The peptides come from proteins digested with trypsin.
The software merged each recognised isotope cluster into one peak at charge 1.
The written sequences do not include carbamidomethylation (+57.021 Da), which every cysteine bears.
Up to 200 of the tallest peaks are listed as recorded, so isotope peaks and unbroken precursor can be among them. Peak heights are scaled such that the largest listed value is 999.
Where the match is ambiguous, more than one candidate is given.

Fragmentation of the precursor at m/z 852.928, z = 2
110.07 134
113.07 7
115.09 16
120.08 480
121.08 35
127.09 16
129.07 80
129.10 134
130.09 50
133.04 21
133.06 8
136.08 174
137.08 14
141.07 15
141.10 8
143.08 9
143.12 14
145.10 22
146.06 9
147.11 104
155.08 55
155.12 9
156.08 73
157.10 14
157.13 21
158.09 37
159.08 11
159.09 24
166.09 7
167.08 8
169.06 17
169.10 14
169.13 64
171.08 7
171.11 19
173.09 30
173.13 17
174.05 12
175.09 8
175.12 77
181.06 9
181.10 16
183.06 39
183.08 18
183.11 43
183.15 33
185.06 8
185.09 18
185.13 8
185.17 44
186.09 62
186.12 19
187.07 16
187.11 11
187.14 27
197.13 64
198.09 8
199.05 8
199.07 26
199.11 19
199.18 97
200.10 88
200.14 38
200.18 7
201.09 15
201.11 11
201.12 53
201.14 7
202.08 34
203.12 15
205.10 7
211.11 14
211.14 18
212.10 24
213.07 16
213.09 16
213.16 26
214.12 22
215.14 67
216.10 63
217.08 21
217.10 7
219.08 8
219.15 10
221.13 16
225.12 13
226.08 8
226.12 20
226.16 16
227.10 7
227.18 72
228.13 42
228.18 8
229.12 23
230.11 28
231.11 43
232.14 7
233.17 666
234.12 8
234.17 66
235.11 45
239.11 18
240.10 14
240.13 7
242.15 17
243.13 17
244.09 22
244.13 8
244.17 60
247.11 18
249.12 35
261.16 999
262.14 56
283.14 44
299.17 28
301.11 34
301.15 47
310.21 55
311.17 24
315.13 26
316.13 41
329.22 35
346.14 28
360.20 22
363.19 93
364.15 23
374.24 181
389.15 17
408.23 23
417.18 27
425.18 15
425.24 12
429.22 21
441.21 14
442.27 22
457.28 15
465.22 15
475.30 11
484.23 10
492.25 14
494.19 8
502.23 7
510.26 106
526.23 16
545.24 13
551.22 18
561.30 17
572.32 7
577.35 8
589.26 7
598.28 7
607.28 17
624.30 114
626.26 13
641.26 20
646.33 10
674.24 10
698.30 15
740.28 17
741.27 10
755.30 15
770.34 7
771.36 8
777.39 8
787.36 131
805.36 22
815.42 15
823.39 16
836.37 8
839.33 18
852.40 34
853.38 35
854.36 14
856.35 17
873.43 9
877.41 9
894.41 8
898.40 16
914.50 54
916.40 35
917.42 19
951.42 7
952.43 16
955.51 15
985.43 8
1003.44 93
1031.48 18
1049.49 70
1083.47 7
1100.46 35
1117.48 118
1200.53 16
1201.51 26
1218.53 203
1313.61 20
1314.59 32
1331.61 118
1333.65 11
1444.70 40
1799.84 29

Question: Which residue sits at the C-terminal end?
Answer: K, that is, lysine.

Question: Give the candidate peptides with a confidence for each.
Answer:
* IFILTNSEYNFTDK, probability 99%

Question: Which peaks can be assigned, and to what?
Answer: 147.11 [y1] | 262.14 [y2] | 363.19 [y3] | 510.26 [y4] | 624.30 [y5] | 787.36 [y6] | 916.40 [y7] | 1003.44 [y8] | 1117.48 [y9] | 1218.53 [y10] | 1331.61 [y11] | 1444.70 [y12] | 261.16 [b2] | 374.24 [b3] | 129.10 [y1-18] | 130.09 [y1-17] | 244.13 [y2-18] | 607.28 [y5-17] | 770.34 [y6-17] | 985.43 [y8-18] | 1100.46 [y9-17] | 1200.53 [y10-18] | 1201.51 [y10-17] | 1313.61 [y11-18] | 1314.59 [y11-17] | 233.17 [a2] | 187.14 [int(LT-28)] | 197.13 [int(LT-18)] | 198.09 [int(TN-18)] | 199.07 [int(SE-18)] | 199.18 [int(IL-28)] | 202.08 [int(NS)] | 215.14 [int(LT)] | 216.10 [int(TN)] | 217.08 [int(SE)] | 221.13 [int(FT-28)] | 227.18 [int(IL)] | 231.11 [int(FT-18)] | 249.12 [int(FT)] | 346.14 [int(FTD-18)] | 364.15 [int(FTD)] | 425.18 [int(YNF)] | 494.19 [int(NSEY)] | 526.23 [int(YNFT)] | 120.08 [imm F] | 136.08 [imm Y] | 121.08 [imm F+i] | 137.08 [imm Y+i] | 200.18 [int(IL-28)+i] | 217.10 [int(TN)+i] | 228.18 [int(IL)+i] | 234.17 [a2+i]

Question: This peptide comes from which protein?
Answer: Cytosolic purine 5'-nucleotidase isoform X1 (LOC118276080, A0A9R0DEE4, Spodoptera frugiperda), residues 299 to 312; the same sequence is also encoded elsewhere (other genes: 1).

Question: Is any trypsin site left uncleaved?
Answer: No missed sites.

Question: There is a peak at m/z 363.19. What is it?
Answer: The ion y3 accounts for m/z 363.19: the last 3 residues (TDK), charge 1+.